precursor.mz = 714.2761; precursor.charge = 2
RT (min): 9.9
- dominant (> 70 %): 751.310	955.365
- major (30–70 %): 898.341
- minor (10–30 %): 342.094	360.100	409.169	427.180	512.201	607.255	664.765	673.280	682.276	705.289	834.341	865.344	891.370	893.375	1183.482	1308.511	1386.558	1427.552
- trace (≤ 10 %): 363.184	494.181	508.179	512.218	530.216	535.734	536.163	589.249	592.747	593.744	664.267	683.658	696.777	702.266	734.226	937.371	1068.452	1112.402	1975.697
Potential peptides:
- EDDLGM[+15.9949]GSDEESK (confident)
PTMs: oxidation on M6
Formula: C54H86N14O29S
Calculated monoisotopic mass: 1426.5406 Da
Intensity explained: 66%
Order not shown by the fragments: E1-D2, G7-S8, D9-E10, E11-K13
Ions assigned: 363.184 y3 +ESK; 607.255 y5 +DE; 751.310 y7 +GS; 898.341 y8 +M[+15.9949]; 955.365 y9 +G; 1068.452 y10 +L; 1183.482 y11 +D; 360.100 b3 +EDD; 530.216 b5 +LG; 589.249 y5-H2O; 834.341 y8-CH4SO; 891.370 y9-CH4SO; 937.371 y9-H2O; 342.094 b3-H2O; 512.201 b5-H2O; 682.276 prec-CH4SO++; 1427.552 prec

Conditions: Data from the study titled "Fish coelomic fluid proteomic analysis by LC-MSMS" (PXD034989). The peptides come from proteins digested with trypsin. Acquisition was done on timsTOF Pro.